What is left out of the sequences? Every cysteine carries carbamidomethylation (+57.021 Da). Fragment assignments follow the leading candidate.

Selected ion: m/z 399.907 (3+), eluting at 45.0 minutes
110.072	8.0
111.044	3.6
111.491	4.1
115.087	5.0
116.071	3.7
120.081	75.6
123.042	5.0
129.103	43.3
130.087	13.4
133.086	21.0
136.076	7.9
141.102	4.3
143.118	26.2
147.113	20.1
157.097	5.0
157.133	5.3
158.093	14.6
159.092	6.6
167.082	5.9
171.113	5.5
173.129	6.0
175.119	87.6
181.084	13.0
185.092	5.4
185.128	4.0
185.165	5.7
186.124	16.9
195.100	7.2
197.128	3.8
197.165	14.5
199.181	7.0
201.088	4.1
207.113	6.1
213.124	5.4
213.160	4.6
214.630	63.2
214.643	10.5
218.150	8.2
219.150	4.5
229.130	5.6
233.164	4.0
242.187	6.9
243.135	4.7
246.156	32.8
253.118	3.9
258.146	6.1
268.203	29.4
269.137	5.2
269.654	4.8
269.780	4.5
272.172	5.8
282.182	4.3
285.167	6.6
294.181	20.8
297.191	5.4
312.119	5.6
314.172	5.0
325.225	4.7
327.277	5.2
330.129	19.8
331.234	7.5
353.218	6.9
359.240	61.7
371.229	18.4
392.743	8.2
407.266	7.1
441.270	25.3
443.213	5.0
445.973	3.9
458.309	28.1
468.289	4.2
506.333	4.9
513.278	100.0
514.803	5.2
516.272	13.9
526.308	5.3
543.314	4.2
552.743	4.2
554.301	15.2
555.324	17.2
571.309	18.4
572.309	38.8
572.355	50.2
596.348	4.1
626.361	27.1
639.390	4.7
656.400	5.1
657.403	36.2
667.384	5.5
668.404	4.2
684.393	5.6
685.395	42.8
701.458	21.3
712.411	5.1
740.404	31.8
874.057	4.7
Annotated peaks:
  175.119 y1+
  246.156 y2+
  359.240 y3+
  458.309 y4+
  572.355 y5+
  285.167 b2+
  513.278 b4+
  626.361 b5+
  740.404 b6+
  158.093 y1-NH3+
  229.130 y2-NH3+
  555.324 y5-NH3+
  668.404 y6-NH3+
  712.411 a6+
Match: RQDLLNVLAR
Match confidence: 99%
Next best: nothing close
PTMs: none
Monoisotopic mass: 1196.6990 Da
Intensity explained: 34%
Bonds covered: 7 of 9
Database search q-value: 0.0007
Precursor neutral mass: 1196.699 Da
Order not fixed by the main ion series: R1-Q2, D3-L4

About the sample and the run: Conditions of this sample: material: SDS-PAGE gel band of immunoprecipitate; treatment: immunoprecipitation with monoclonal antibody; extract: antibody pull-down, in-gel digest. Proteins were subjected to digestion with trypsin. Peptides were fragmented with HCD.